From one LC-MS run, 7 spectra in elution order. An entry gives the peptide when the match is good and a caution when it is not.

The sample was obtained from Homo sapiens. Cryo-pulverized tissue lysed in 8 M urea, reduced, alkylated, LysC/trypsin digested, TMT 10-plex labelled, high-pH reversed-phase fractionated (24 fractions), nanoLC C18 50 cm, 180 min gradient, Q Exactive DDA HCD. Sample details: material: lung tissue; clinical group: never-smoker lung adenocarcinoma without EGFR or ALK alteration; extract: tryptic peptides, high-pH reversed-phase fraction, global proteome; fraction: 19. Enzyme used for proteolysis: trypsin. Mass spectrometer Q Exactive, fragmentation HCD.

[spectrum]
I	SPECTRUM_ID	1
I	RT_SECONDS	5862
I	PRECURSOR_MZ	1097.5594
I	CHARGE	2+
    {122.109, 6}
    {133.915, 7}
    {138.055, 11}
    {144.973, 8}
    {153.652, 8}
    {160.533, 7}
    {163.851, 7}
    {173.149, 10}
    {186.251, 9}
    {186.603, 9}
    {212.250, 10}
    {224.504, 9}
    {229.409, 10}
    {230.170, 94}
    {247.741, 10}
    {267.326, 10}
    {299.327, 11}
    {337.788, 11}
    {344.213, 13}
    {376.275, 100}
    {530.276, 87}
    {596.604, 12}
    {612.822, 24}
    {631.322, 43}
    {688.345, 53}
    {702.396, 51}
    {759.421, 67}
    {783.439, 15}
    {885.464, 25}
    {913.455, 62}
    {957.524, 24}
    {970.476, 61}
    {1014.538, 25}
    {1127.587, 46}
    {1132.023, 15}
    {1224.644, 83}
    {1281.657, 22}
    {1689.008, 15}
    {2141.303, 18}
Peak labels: 376.28 = y_1 +K[TMT6plex]; 702.40 = y_5; 759.42 = y_6 +G; 957.52 = y_8 +PT; 1014.54 = y_9 +G; 1127.59 = y_10 +P[Oxidation]; 1224.64 = y_11 +P; 612.82 = y_11(2+); 1281.66 = y_12 +G; 344.21 = b_1 +[TMT6plex]-N; 530.28 = b_3 +GE; 631.32 = b_4 +T; 688.35 = b_5 +G; 913.46 = b_7 +PQ; 970.48 = b_8 +G; 885.46 = a_7; 230.17 = tag ion
Leading candidate: [TMT6plex]-NGETGPQGPP[Oxidation]GPTGPGGDK[TMT6plex]
Estimated confidence: 75%
Alternatives: other, probability 25%

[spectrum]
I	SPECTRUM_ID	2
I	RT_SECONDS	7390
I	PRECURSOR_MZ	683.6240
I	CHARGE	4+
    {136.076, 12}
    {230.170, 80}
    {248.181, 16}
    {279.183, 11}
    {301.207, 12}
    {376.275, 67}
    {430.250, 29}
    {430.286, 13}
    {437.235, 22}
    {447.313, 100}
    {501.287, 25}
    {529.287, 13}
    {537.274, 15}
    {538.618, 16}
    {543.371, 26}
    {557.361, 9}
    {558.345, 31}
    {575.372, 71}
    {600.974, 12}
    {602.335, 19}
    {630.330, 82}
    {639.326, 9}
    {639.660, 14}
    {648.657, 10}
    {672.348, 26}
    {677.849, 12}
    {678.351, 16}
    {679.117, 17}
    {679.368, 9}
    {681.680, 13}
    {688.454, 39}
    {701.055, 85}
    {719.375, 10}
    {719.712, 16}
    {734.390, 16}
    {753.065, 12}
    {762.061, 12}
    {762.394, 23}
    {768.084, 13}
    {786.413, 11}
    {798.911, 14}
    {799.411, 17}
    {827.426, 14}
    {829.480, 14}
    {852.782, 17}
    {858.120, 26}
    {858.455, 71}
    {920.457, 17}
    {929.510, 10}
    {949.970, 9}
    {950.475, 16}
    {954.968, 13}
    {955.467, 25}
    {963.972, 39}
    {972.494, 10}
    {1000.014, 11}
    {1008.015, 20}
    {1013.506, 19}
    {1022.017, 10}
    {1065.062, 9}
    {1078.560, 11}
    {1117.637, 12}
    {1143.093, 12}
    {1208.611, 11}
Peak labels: 376.28 = y_1 +K[TMT6plex]; 447.31 = y_2 +A; 575.37 = y_3 +Q; 688.45 = y_4 +L; 1117.64 = y_9; 829.48 = y_14(2+); 929.51 = y_16(2+) +AE; 701.06 = y_18(3+) +SR; 301.21 = b_1 +[TMT6plex]-A; 430.25 = b_2 +E; 501.29 = b_3 +A; 630.33 = b_4 +E; 437.24 = b_6(2+) +SR; 537.27 = b_8(2+) +AE; 538.62 = b_13(3+); 648.66 = b_17(3+); 1022.02 = b_18(2+) +V; 681.68 = b_18(3+); 1078.56 = b_19(2+) +L; 719.38 = b_19(3+); 762.06 = b_20(3+) +Q; 430.29 = y_2-NH3; 557.36 = y_3-H2O; 558.35 = y_3-NH3; 677.85 = b_11-NH3(2+); 734.39 = b_12-NH3(2+); 798.91 = b_13-NH3(2+); 827.43 = b_14-NH3(2+); 920.46 = b_16-NH3(2+); 963.97 = b_17-NH3(2+); 1013.51 = b_18-NH3(2+); 602.34 = a_4; 679.12 = p-NH3(4+); 230.17 = tag ion; 678.35 = b_11-NH3(2+) isotope; 679.37 = p-NH3(4+) isotope; 719.71 = b_19(3+) isotope; 762.39 = b_20(3+) isotope; 799.41 = b_13-NH3(2+) isotope
Leading candidate: [TMT6plex]-AEAESRAEAARIEGEGSVLQAK[TMT6plex] via the M+1 peak
Estimated confidence: 99%
Cleavages seen: 12 of 21; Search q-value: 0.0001; Organism: Homo sapiens

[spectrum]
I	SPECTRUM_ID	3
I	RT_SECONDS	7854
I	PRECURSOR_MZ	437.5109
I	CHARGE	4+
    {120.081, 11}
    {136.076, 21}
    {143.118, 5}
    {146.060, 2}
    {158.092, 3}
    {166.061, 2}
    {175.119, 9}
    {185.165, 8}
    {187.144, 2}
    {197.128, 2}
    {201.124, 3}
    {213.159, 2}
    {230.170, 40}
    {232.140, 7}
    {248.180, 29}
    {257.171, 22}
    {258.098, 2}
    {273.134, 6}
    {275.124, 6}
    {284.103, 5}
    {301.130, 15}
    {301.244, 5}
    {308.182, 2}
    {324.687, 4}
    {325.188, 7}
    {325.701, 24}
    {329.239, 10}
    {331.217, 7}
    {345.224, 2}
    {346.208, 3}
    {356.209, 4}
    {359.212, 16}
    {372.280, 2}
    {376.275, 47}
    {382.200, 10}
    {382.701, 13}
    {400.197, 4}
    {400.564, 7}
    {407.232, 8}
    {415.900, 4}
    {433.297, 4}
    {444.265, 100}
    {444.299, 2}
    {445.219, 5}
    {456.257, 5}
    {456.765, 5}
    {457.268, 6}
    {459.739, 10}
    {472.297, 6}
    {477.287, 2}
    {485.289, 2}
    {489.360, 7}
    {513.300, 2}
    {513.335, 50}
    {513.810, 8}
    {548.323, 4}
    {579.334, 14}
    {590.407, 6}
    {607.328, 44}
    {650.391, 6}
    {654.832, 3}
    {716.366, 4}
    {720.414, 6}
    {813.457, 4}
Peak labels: 376.28 = y_1 +K[TMT6plex]; 513.34 = y_2 +H; 257.17 = y_2(2+); 650.39 = y_3 +H; 325.70 = y_3(2+); 813.46 = y_4 +Y; 407.23 = y_4(2+); 456.77 = y_5(2+) +V; 329.24 = b_1 +[TMT6plex]-V; 444.27 = b_2 +D; 607.33 = b_3 +Y; 720.41 = b_4 +I; 301.24 = a_1; 579.33 = a_3; 185.17 = internal LV-CO; 213.16 = internal LV; 273.13 = internal YH-CO; 275.12 = internal HH; 301.13 = internal YH; 400.20 = internal VYH; 136.08 = imm. Y; 230.17 = tag ion; 457.27 = y_5(2+) isotope
Leading candidate: [TMT6plex]-VDYILVYHHK[TMT6plex] via the M+2 peak
Estimated confidence: 99%
Cleavages seen: 9 of 9; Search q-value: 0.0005; Organism: Homo sapiens

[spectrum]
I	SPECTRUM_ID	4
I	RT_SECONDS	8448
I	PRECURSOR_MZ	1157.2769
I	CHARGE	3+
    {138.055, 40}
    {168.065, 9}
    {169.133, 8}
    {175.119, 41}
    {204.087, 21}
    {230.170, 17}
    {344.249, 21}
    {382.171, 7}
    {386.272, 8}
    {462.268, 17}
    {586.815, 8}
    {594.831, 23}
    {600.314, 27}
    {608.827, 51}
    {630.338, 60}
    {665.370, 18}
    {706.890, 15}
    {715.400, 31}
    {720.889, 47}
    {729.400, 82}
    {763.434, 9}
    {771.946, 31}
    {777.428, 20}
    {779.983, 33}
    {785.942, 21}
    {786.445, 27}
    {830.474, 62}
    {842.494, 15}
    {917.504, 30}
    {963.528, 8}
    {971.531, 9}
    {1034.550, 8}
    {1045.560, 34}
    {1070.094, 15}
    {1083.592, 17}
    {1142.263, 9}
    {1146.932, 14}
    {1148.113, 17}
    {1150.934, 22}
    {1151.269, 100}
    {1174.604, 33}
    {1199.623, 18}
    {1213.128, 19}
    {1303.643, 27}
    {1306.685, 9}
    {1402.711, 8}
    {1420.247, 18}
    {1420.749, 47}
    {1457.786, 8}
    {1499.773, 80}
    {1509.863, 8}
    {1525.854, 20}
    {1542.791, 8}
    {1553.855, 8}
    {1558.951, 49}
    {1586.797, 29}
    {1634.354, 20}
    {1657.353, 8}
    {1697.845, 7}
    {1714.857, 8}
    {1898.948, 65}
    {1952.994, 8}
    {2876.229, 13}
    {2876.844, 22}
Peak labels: 175.12 = y_1 +R; 462.27 = y_4 +SSL; 830.47 = y_8; 917.50 = y_9 +S; 1045.56 = y_10 +Q; 1174.60 = y_11 +E; 1303.64 = y_12 +E; 1402.71 = y_13 +V; 1499.77 = y_14 +P; 1586.80 = y_15 +S; 1714.86 = y_16 +Q; 1898.95 = y_18 +PS; 1420.25 = y_26(2+); 386.27 = b_1 +[TMT6plex]-R; 630.34 = b_3 +ED; 786.45 = b_4 +R; 608.83 = b_8(2+); 665.37 = b_9(2+) +I; 1457.79 = b_10 +Q; 729.40 = b_10(2+); 785.94 = b_11(2+) +L; 1083.59 = b_17(2+); 1148.11 = b_18(2+) +E; 1697.85 = y_16-NH3; 1199.62 = b_8-NH3; 600.31 = b_8-NH3(2+); 720.89 = b_10-NH3(2+); 1553.86 = b_11-NH3; 777.43 = b_11-NH3(2+); 1150.93 = p-H2O(3+); 1151.27 = p-NH3(3+); 230.17 = tag ion; 1420.75 = y_26(2+) isotope
Leading candidate: [TMT6plex]-REDRVTTEIQLPSQSPVEEQSPASLSSLR via the M+1 peak
Estimated confidence: 99%
Cleavages seen: 18 of 28; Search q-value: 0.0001; Organism: Homo sapiens

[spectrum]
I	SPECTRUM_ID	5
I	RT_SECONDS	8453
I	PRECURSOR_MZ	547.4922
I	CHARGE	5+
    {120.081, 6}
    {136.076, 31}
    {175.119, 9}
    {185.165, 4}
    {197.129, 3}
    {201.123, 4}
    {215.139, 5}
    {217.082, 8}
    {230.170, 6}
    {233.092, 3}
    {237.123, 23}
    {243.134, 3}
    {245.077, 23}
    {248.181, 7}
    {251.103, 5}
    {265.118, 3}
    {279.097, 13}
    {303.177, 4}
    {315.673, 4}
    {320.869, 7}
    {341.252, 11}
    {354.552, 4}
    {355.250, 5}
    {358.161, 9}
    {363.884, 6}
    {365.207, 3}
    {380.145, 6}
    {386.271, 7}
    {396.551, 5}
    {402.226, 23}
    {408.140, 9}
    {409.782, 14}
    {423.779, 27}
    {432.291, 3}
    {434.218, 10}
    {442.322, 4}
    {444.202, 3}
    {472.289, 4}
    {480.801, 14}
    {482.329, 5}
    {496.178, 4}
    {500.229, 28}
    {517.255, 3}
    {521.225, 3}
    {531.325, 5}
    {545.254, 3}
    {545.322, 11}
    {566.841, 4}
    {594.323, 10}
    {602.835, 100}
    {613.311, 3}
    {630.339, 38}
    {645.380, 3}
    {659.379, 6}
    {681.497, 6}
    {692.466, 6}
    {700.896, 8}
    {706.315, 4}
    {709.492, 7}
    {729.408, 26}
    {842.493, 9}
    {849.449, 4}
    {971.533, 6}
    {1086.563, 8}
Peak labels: 175.12 = y_1 +R; 303.18 = y_2 +Q; 434.22 = y_3 +M; 386.27 = b_1 +[TMT6plex]-R; 709.49 = b_4 +IPI; 355.25 = b_4(2+); 423.78 = b_5(2+) +H; 480.80 = b_6(2+) +N; 320.87 = b_6(3+); 545.32 = b_7(2+) +E; 363.88 = b_7(3+); 602.84 = b_8(2+) +D; 402.23 = b_8(3+); 659.38 = b_9(2+) +I; 517.26 = y_4-CH4SO; 630.34 = y_5-CH4SO; 729.41 = y_6-CH4SO; 842.49 = y_7-CH4SO; 971.53 = y_8-CH4SO; 1086.56 = y_9-CH4SO; 482.33 = b_2-NH3; 692.47 = b_4-NH3; 472.29 = b_6-NH3(2+); 594.32 = b_8-NH3(2+); 700.90 = b_10-H2O(2+); 681.50 = a_4; 197.13 = internal IT-H2O; 215.14 = internal IT; 217.08 = internal ED-CO; 237.12 = internal TY-CO; 243.13 = internal EL; 245.08 = internal ED; 251.10 = internal YD-CO; 265.12 = internal TY; 279.10 = internal YD; 358.16 = internal EDI; 380.15 = internal TYD; 408.14 = internal YDE; 496.18 = internal HNED; 521.23 = internal YDEL; 706.32 = internal PIHNED; 136.08 = imm. Y; 230.17 = tag ion
Leading candidate: [TMT6plex]-RIPIHNEDITYDELVLM[Oxidation]MQR via the M+2 peak
Estimated confidence: 85%
Alternatives: [TMT6plex]-RIPIHNEDITYDELVLMM[Oxidation]QR via the M+2 peak, probability 5%
Positional isomers that this scan does not fully resolve.
Cleavages seen: 10 of 19; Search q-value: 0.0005; Organism: Homo sapiens

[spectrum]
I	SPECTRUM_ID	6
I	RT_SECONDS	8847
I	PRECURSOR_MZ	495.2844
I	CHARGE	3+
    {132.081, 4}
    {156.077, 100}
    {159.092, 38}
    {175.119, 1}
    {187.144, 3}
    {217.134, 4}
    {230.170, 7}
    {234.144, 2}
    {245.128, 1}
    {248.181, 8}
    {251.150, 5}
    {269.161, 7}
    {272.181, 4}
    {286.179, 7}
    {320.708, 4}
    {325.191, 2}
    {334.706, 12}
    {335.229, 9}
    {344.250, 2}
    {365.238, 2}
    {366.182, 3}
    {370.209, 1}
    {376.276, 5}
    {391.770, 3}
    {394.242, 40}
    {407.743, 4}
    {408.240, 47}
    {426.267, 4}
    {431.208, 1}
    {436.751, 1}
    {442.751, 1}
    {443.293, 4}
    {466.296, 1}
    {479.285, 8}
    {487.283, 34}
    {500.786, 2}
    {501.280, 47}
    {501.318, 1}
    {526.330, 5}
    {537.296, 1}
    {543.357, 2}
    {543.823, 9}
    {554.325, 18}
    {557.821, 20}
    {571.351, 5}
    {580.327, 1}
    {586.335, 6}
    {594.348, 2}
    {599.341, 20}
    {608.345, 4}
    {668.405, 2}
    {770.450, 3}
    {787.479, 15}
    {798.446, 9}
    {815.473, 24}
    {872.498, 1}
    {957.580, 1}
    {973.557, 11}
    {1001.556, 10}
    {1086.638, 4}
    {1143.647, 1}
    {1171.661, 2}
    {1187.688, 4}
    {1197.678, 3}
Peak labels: 156.08 = y_1 +H; 269.16 = y_2 +L; 370.21 = y_3 +T; 443.29 = b_2 +[TMT6plex]-RG; 571.35 = b_3 +Q; 286.18 = b_3(2+); 668.41 = b_4 +P; 334.71 = b_4(2+); 815.47 = b_5 +F; 408.24 = b_5(2+); 1001.56 = b_6 +W; 501.28 = b_6(2+); 557.82 = b_7(2+) +L; 608.35 = b_8(2+) +T; 251.15 = y_2-H2O; 426.27 = b_2-NH3; 554.33 = b_3-NH3; 798.45 = b_5-NH3; 1197.68 = b_8-H2O; 599.34 = b_8-H2O(2+); 543.36 = a_3; 787.48 = a_5; 973.56 = a_6; 217.13 = internal PF-CO; 245.13 = internal PF; 431.21 = internal PFW; 159.09 = imm. W; 230.17 = tag ion
Leading candidate: [TMT6plex]-RGQPFWLTLH
Estimated confidence: 99%
Precursor error: +1.0 ppm; Cleavages seen: 8 of 9; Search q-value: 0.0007; Organism: Homo sapiens

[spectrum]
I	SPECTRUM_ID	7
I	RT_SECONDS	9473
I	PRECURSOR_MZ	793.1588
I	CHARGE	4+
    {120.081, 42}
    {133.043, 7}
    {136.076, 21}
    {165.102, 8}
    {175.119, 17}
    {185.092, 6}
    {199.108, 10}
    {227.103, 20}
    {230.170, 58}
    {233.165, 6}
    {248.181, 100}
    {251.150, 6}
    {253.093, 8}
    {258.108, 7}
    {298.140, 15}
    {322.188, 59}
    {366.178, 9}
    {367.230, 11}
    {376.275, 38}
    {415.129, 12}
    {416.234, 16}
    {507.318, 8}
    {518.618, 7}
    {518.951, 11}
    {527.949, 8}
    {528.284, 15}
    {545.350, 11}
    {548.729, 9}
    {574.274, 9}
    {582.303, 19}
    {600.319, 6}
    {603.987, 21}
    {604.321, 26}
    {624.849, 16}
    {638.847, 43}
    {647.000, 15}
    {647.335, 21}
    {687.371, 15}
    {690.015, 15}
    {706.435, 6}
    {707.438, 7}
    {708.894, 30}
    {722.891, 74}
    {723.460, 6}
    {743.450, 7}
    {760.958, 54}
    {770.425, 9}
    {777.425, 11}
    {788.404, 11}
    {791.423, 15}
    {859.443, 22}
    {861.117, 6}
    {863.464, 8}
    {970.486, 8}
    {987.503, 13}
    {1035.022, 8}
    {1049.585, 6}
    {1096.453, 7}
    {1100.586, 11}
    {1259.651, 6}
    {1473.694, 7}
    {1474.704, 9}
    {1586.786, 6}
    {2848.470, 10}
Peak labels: 175.12 = y_1 +R; 322.19 = y_2 +F; 574.27 = y_4 +HD; 788.40 = y_6 +TL; 859.44 = y_7 +A; 987.50 = y_8 +Q; 1100.59 = y_9 +L; 1473.69 = y_12 +DEE; 1586.79 = y_13 +L; 416.23 = b_2 +[TMT6plex]-GE; 582.30 = b_10(2+); 638.85 = b_11(2+) +L; 687.37 = b_12(2+) +P; 722.89 = b_13(2+) +A; 791.42 = b_14(2+) +H; 527.95 = b_14(3+); 603.99 = b_16(3+) +LD; 647.00 = b_17(3+) +E; 690.02 = b_18(3+) +E; 1259.65 = b_11-NH3; 199.11 = internal EP-CO; 227.10 = internal EP; 251.15 = internal HL; 253.09 = internal HD; 366.18 = internal HLD; 120.08 = imm. F; 230.17 = tag ion; 528.28 = b_14(3+) isotope; 604.32 = b_16(3+) isotope; 647.34 = b_17(3+) isotope; 1474.70 = y_12 isotope
Leading candidate: [TMT6plex]-GEPGERGPPGLPAHLDEELQATLHDFR via the M+2 peak
Estimated confidence: 99%
Cleavages seen: 16 of 26; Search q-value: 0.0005; Organism: Homo sapiens